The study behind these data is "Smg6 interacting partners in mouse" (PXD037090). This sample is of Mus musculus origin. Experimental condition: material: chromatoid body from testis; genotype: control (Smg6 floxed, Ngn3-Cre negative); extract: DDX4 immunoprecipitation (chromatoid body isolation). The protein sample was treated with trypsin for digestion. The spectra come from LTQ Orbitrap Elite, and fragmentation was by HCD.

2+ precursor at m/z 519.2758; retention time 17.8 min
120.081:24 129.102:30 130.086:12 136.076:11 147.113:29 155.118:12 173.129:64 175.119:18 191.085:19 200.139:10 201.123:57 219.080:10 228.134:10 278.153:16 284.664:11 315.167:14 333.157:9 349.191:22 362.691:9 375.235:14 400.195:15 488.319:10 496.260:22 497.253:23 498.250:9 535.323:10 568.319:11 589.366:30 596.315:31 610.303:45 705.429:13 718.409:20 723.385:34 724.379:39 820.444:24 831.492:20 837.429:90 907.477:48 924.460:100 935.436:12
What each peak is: imm. F = 120.08, y1-18 = 129.10, y1-17 = 130.09, y1 = 147.11, a2 = 173.13, internal NL-28 = 200.14, b2 = 201.12, internal NL = 228.13, y2 = 278.15, b3 = 315.17, internal NFA = 333.16, y3 = 349.19, y4 = 496.26, y5 = 610.30, y6 = 723.39, y7 = 837.43, y8 = 924.46
Top hit: LSNLNFAMK [0.99]
PTMs: none | Chemical formula: C46H76N12O13S | Precursor error: -0.5 ppm | Share of listed intensity explained: 58% | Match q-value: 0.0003 | Source protein: A-kinase anchor protein 3 (Akap3, O88987) | Protein's organism: Mus musculus | Precursor neutral mass: 1036.537 Da | Order taken from the database: none